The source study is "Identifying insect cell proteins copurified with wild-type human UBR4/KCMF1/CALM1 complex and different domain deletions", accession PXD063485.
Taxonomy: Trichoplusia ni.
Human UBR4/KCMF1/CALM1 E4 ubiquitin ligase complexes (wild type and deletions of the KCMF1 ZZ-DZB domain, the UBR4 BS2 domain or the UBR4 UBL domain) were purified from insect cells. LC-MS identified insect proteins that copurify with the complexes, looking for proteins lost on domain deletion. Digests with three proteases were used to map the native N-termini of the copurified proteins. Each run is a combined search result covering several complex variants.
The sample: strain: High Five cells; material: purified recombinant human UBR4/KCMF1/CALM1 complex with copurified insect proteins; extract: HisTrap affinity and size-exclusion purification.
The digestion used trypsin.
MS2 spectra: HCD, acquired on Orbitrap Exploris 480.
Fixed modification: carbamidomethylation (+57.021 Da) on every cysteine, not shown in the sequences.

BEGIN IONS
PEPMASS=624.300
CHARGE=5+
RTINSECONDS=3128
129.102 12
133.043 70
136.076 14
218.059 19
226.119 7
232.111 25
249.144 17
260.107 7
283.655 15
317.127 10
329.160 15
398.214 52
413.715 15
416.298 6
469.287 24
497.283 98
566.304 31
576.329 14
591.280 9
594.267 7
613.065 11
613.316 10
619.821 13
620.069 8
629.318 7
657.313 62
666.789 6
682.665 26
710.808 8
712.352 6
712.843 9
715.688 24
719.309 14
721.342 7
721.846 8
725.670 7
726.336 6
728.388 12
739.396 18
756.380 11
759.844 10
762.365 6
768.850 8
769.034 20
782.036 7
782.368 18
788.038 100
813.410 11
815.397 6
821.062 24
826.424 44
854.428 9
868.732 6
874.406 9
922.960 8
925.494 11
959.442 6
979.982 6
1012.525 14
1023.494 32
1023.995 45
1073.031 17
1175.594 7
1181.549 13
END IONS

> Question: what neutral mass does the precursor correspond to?
Take the m/z, subtract 1.00728, multiply what remains by 5, and you get 3116.464 Da.

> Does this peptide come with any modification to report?
Modifications to report: none.

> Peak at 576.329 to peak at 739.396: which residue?
The residue matching the gap of 163.067 is tyrosine (Y), residue mass 163.063.

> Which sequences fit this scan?
1. RSPGVCVGCVSNHTRSTSYSVSYCLRK (prob. 99%)

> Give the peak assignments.
416.298 y3, 576.329 y4, 739.396 y5, 826.424 y6, 413.715 y6++, 925.494 y7, 1012.525 y8, 1175.594 y9, 854.428 y14++, 922.960 y15++, 979.982 y16++, 1023.494 y17++, 682.665 y17+++, 1073.031 y18++, 715.688 y18+++, 769.034 y19+++, 1181.549 y20++, 788.038 y20+++, 821.062 y21+++, 874.406 y22+++, 398.214 b4, 497.283 b5, 249.144 b5++, 657.313 b6, 329.160 b6++, 756.380 b7, 813.410 b8, 129.102 y1-H2O, 469.287 a5, 629.318 a6, 728.388 a7, 218.059 GC internal, 232.111 VC-CO internal, 260.107 VC internal, 317.127 GVC internal, 133.043 imm C(cam), 136.076 imm Y, 1023.995 y17++ iso1

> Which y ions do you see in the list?
y3, y4, y5, y6, y7, y8, y9, y14, y15, y16, y17, y18, y19, y20, y21 and y22.

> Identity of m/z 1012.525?
For m/z 1012.525, the assignment is y8: the last 8 residues (SVSYCLRK), charge 1+.

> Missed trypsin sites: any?
No cut occurred after R1, R15 and R26, so the count is 3.